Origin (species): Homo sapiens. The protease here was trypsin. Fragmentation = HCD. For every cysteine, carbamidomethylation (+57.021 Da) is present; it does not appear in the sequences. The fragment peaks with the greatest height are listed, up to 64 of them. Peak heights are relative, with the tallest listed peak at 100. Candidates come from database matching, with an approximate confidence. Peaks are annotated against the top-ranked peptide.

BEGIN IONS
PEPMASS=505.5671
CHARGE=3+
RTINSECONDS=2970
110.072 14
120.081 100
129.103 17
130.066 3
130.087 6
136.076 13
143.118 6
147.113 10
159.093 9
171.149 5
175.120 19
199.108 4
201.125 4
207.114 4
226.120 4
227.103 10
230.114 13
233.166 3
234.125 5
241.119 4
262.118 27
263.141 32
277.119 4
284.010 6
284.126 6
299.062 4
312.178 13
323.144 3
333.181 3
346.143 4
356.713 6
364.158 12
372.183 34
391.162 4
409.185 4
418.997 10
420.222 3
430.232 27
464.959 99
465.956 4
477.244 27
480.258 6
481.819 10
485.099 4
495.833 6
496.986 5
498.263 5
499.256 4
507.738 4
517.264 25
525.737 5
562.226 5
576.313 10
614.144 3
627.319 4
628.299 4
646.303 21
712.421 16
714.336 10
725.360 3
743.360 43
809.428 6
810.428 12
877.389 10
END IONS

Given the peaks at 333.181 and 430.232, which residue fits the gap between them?
The gap amounts to 97.051; the matching residue is proline (P) at residue mass 97.053.

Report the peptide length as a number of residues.
Peptide length = 13 residues.

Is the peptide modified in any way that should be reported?
No, nothing to report.

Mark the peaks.
y1 +K	147.113
y3 +GE	333.181
y4 +P	430.232
y5 +S	517.264
y6 +E	646.303
y7 +P	743.360
y7++	372.183
b2 +FN	262.118
b3 +F	409.185
y1-H2O	129.103
y1-NH3	130.087
y2-NH3++	130.066
y5-H2O	499.256
y6-H2O	628.299
y7-H2O	725.360
a2	234.125
internal PGE	284.126
internal NFE	391.162
Imm-F	120.081

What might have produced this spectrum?
FNFESFPESPGEK - very high, 99%

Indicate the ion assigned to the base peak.
The signal at m/z 120.081 is annotated Imm-F: the immonium ion of phenylalanine.

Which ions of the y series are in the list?
y1, y3, y4, y5, y6 and y7.